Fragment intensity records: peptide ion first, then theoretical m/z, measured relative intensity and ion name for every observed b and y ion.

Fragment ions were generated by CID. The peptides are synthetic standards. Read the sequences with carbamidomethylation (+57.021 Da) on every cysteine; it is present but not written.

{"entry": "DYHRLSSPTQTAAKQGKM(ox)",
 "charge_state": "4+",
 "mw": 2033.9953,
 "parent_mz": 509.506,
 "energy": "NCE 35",
 "peakList": [[147.578, 3, "y2^2"], [166.053, 143, "y1"], [176.088, 1, "y3^2"], [191.424, 17, "b4^3"], [203.113, 2, "y5^3"], [208.582, 3, "b3^2"], [229.119, 15, "b5^3"], [240.118, 29, "y4^2"], [258.129, 2, "b6^3"], [279.098, 91, "b2"], [284.153, 6, "y8^3"], [286.632, 147, "b4^2"], [287.140, 147, "b7^3"], [294.148, 42, "y2"], [304.165, 68, "y5^2"], [339.684, 96, "y6^2"], [343.174, 281, "b5^2"], [351.170, 110, "y3"], [353.174, 26, "b9^3"], [360.522, 3, "y10^3"], [375.202, 52, "y7^2"], [386.690, 301, "b6^2"], [395.860, 10, "b10^3"], [416.156, 214, "b3"], [421.884, 284, "y12^3"], [425.726, 64, "y8^2"], [429.542, 45, "b11^3"], [430.206, 388, "b7^2"], [450.894, 10, "y13^3"], [453.221, 12, "b12^3"], [476.900, 80, "b13^3"], [478.733, 46, "b8^2"], [479.228, 241, "y4"], [519.599, 71, "b14^3"], [529.257, 156, "b9^2"], [540.623, 1000, "y15^3"], [562.285, 50, "b15^3"], [572.258, 136, "b4"], [581.292, 480, "b16^3"], [588.806, 729, "y11^2"], [593.286, 182, "b10^2"], [607.323, 200, "y5"], [623.990, 739, "b17^3"], [632.322, 312, "y12^2"], [640.663, 79, "y17^3"], [643.810, 227, "b11^2"], [675.838, 338, "y13^2"], [678.360, 355, "y6"], [679.328, 373, "b12^2"], [685.342, 202, "b5"], [714.847, 238, "b13^2"], [732.380, 115, "y14^2"], [749.397, 139, "y7"], [772.374, 99, "b6"], [778.894, 37, "b14^2"], [810.430, 3, "y15^2"], [850.445, 104, "y8"], [859.406, 116, "b7"], [871.434, 38, "b16^2"], [935.482, 2, "b17^2"], [956.458, 2, "b8"], [960.491, 3, "y17^2"], [978.504, 13, "y9"], [1057.506, 23, "b9"], [1079.551, 8, "y10"], [1176.604, 1, "y11"], [1185.565, 9, "b10"], [1286.612, 1, "b11"], [1357.650, 2, "b12"]]}

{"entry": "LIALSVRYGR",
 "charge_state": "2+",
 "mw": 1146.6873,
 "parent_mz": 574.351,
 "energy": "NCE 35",
 "peakList": [[175.119, 184, "y1"], [227.175, 901, "b2"], [232.140, 93, "y2"], [298.213, 933, "b3"], [325.690, 71, "y5^2"], [369.206, 179, "y6^2"], [377.253, 40, "b7^2"], [395.204, 737, "y3"], [411.297, 69, "b4"], [425.748, 366, "y7^2"], [458.784, 18, "b8^2"], [461.267, 1000, "y8^2"], [487.295, 32, "b9^2"], [498.329, 107, "b5"], [517.809, 703, "y9^2"], [551.305, 342, "y4"], [597.397, 14, "b6"], [650.373, 199, "y5"], [737.405, 705, "y6"], [753.498, 496, "b7"], [850.489, 271, "y7"], [916.561, 116, "b8"], [921.526, 631, "y8"], [973.583, 609, "b9"], [1034.611, 20, "y9"]]}

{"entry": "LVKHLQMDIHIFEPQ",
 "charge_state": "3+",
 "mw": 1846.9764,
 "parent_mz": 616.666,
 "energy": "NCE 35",
 "peakList": [[213.160, 3, "b2"], [244.129, 107, "y2"], [296.202, 1, "b5^2"], [341.255, 2, "b3"], [360.232, 5, "b6^2"], [373.172, 6, "y3"], [425.752, 3, "b7^2"], [478.314, 3, "b4"], [483.265, 13, "b8^2"], [520.240, 4, "y4"], [539.807, 6, "b9^2"], [565.271, 5, "y9^2"], [591.398, 11, "b5"], [608.337, 8, "b10^2"], [629.300, 1, "y10^2"], [633.324, 4, "y5"], [664.879, 56, "b11^2"], [719.456, 2, "b6"], [738.413, 115, "b12^2"], [754.372, 7, "y12^2"], [770.383, 2, "y6"], [802.935, 1000, "b13^2"], [818.419, 21, "y13^2"], [851.461, 326, "b14^2"], [867.953, 1, "y14^2"], [883.467, 2, "y7"], [965.524, 12, "b8"], [998.494, 2, "y8"], [1078.608, 2, "b9"], [1129.535, 2, "y9"], [1215.667, 1, "b10"], [1328.751, 1, "b11"], [1370.677, 1, "y11"], [1475.819, 1, "b12"]]}

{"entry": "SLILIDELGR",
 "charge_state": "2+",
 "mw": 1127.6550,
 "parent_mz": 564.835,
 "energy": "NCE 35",
 "peakList": [[175.119, 22, "y1"], [201.123, 202, "b2"], [232.140, 221, "y2"], [295.151, 8, "y5^2"], [314.207, 439, "b3"], [345.224, 119, "y3"], [351.693, 5, "y6^2"], [408.235, 20, "y7^2"], [427.292, 486, "b4"], [464.777, 580, "y8^2"], [474.267, 137, "y4"], [521.319, 19, "y9^2"], [540.376, 585, "b5"], [589.294, 999, "y5"], [655.403, 91, "b6"], [702.378, 986, "y6"], [784.445, 116, "b7"], [815.462, 1000, "y7"], [897.529, 300, "b8"], [928.546, 441, "y8"], [954.551, 74, "b9"]]}

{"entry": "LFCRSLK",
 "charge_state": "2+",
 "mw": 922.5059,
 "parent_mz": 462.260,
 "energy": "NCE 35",
 "peakList": [[147.113, 116, "y1"], [252.169, 1, "y4^2"], [260.197, 37, "y2"], [261.160, 135, "b2"], [289.149, 4, "b4^2"], [332.184, 128, "y5^2"], [347.229, 46, "y3"], [389.207, 58, "b6^2"], [405.718, 744, "y6^2"], [421.190, 36, "b3"], [503.330, 90, "y4"], [577.292, 63, "b4"], [663.361, 1000, "y5"], [664.324, 418, "b5"], [777.408, 921, "b6"], [810.429, 184, "y6"]]}

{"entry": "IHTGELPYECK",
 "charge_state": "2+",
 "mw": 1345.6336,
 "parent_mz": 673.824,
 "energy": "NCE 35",
 "peakList": [[251.150, 376, "b2"], [307.143, 109, "y2"], [326.177, 1, "b6^2"], [352.198, 89, "b3"], [374.703, 1, "b7^2"], [405.197, 1, "y6^2"], [409.219, 8, "b4"], [436.186, 19, "y3"], [469.718, 1, "y7^2"], [498.229, 1, "y8^2"], [538.262, 71, "b5"], [548.753, 2, "y9^2"], [599.249, 14, "y4"], [600.771, 6, "b10^2"], [617.282, 332, "y10^2"], [651.346, 184, "b6"], [696.302, 295, "y5"], [748.399, 7, "b7"], [809.386, 148, "y6"], [911.462, 31, "b8"], [938.429, 40, "y7"], [995.450, 376, "y8"], [1040.505, 117, "b9"], [1096.498, 1000, "y9"], [1200.535, 29, "b10"], [1233.557, 3, "y10"]]}

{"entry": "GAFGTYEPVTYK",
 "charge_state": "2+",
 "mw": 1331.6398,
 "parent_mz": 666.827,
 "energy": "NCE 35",
 "peakList": [[276.134, 205, "b3"], [310.176, 288, "y2"], [333.156, 88, "b4"], [368.697, 1, "y6^2"], [411.224, 391, "y3"], [434.203, 238, "b5"], [450.229, 14, "y7^2"], [510.292, 21, "y4"], [529.264, 28, "y9^2"], [597.267, 219, "b6"], [602.798, 856, "y10^2"], [607.345, 839, "y5"], [638.316, 386, "y11^2"], [726.309, 330, "b7"], [736.388, 645, "y6"], [823.362, 18, "b8"], [899.451, 1000, "y7"], [922.430, 352, "b9"], [1000.499, 340, "y8"], [1023.478, 429, "b10"], [1057.520, 646, "y9"], [1186.542, 184, "b11"], [1204.589, 95, "y10"]]}

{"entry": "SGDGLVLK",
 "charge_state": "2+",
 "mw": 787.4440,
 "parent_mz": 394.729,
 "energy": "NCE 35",
 "peakList": [[145.061, 317, "b2"], [147.113, 189, "y1"], [236.678, 3, "y4^2"], [260.088, 540, "b3"], [260.197, 540, "y2"], [265.189, 4, "y5^2"], [317.109, 52, "b4"], [322.703, 42, "y6^2"], [351.213, 32, "y7^2"], [359.265, 269, "y3"], [430.193, 95, "b5"], [472.349, 86, "y4"], [529.262, 697, "b6"], [529.371, 697, "y5"], [642.346, 164, "b7"], [644.398, 1000, "y6"], [701.419, 230, "y7"]]}

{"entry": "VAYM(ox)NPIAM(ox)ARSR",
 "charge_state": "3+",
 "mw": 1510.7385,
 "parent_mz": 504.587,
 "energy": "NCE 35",
 "peakList": [[171.113, 82, "b2"], [175.119, 41, "y1"], [209.630, 3, "y3^2"], [245.148, 19, "y4^2"], [262.151, 7, "y2"], [318.666, 12, "y5^2"], [334.176, 33, "b3"], [354.185, 42, "y6^2"], [410.727, 18, "y7^2"], [418.252, 32, "y3"], [459.253, 239, "y8^2"], [481.212, 53, "b4"], [489.289, 56, "y4"], [516.274, 331, "y9^2"], [589.792, 480, "y10^2"], [595.254, 40, "b5"], [625.805, 13, "b11^2"], [636.325, 28, "y5"], [669.321, 17, "b12^2"], [671.324, 1000, "y11^2"], [692.307, 43, "b6"], [706.842, 335, "y12^2"], [707.362, 264, "y6"], [805.391, 9, "b7"], [820.446, 4, "y7"], [876.428, 1, "b8"], [917.499, 1, "y8"]]}

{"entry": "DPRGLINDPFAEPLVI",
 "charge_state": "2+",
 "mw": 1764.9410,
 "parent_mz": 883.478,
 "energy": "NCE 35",
 "peakList": [[344.254, 1, "y3"], [369.188, 6, "b3"], [426.210, 6, "b4"], [441.227, 104, "b8^2"], [441.307, 104, "y4"], [539.294, 9, "b5"], [563.288, 4, "b10^2"], [570.350, 22, "y5"], [598.807, 7, "b11^2"], [641.387, 10, "y6"], [652.378, 27, "b6"], [663.328, 21, "b12^2"], [711.854, 46, "b13^2"], [766.421, 102, "b7"], [768.396, 209, "b14^2"], [777.438, 4, "y14^2"], [788.455, 17, "y7"], [817.930, 1000, "b15^2"], [825.964, 30, "y15^2"], [978.500, 4, "b9"], [1000.535, 18, "y9"], [1114.578, 24, "y10"], [1125.569, 26, "b10"], [1196.606, 56, "b11"], [1227.662, 8, "y11"], [1325.648, 204, "b12"], [1397.767, 6, "y13"], [1535.785, 9, "b14"]]}

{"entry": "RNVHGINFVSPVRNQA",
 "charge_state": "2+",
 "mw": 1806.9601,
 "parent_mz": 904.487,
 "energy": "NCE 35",
 "peakList": [[271.151, 30, "b2"], [332.156, 11, "y3"], [370.220, 67, "b3"], [435.743, 28, "y8^2"], [488.258, 118, "y4"], [507.279, 212, "b4"], [509.277, 44, "y9^2"], [519.286, 58, "b9^2"], [564.300, 108, "b5"], [566.299, 10, "y10^2"], [587.326, 52, "y5"], [611.328, 91, "b11^2"], [651.352, 66, "y12^2"], [677.384, 189, "b6"], [684.379, 370, "y6"], [719.881, 196, "y13^2"], [738.913, 491, "b13^2"], [771.411, 409, "y7"], [791.427, 290, "b7"], [795.934, 485, "b14^2"], [826.437, 198, "y15^2"], [870.479, 1000, "y8"], [938.495, 176, "b8"], [1017.548, 306, "y9"], [1037.564, 704, "b9"], [1124.596, 354, "b10"], [1131.591, 304, "y10"], [1221.649, 12, "b11"], [1244.675, 106, "y11"], [1301.696, 432, "y12"], [1320.717, 141, "b12"], [1438.755, 247, "y13"], [1476.818, 9, "b13"], [1537.823, 183, "y14"], [1651.866, 209, "y15"]]}

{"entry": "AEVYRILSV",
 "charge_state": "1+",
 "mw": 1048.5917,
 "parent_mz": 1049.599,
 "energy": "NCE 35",
 "peakList": [[300.155, 14, "b3"], [318.202, 1, "y3"], [431.286, 3, "y4"], [463.219, 25, "b4"], [587.388, 31, "y5"], [619.320, 317, "b5"], [732.404, 94, "b6"], [750.451, 170, "y6"], [845.488, 136, "b7"], [849.519, 1000, "y7"], [932.520, 177, "b8"], [978.562, 7, "y8"]]}